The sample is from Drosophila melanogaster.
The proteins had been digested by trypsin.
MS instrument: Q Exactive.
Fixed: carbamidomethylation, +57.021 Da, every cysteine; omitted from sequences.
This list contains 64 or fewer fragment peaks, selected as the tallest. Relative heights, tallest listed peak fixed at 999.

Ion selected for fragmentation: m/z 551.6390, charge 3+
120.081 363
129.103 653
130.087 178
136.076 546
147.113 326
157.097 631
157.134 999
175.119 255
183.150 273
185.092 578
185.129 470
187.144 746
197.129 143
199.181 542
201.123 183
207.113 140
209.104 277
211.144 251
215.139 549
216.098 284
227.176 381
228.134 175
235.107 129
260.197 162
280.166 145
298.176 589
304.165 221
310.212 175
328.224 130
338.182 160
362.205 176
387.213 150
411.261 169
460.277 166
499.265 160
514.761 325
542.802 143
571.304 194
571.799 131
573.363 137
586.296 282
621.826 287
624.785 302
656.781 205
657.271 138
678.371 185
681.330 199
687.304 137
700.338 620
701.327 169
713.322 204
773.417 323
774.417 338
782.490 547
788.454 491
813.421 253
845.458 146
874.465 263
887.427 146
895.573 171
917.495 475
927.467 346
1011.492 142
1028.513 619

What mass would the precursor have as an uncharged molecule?
Multiplying (m/z − 1.00728) by 3 gives a neutral mass of 1651.895 Da.

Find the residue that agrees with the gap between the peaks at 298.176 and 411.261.
The observed gap, 113.085, agrees with the residue mass of leucine or isoleucine (L/I), 113.084.

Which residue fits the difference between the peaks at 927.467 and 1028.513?
Gap 101.046: threonine (T), residue mass 101.048.

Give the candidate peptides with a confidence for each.
SPLLTITNINSHSQK
Match probability: 0.99

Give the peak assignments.
- y1-H2O, 129.103
- y1-NH3, 130.087
- y1, 147.113
- a2, 157.097
- b2, 185.092
- b3-H2O, 280.166
- b3, 298.176
- internal LLT-H2O, 310.212
- internal LLT, 328.224
- y3, 362.205
- b4, 411.261
- y4, 499.265
- y9++, 514.761
- y10++, 571.304
- y5, 586.296
- y11++, 621.826
- y12++, 678.371
- y6, 700.338
- y7, 813.421
- y8, 927.467
- y9-NH3, 1011.492
- y9, 1028.513

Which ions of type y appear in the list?
y1, y3, y4, y5, y6, y7, y8, y9, y10, y11 and y12.

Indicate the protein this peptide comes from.
FI17817p1 (Tango5, Q9W2S1), residues 58 to 72; the same sequence is also encoded elsewhere (other genes: 1).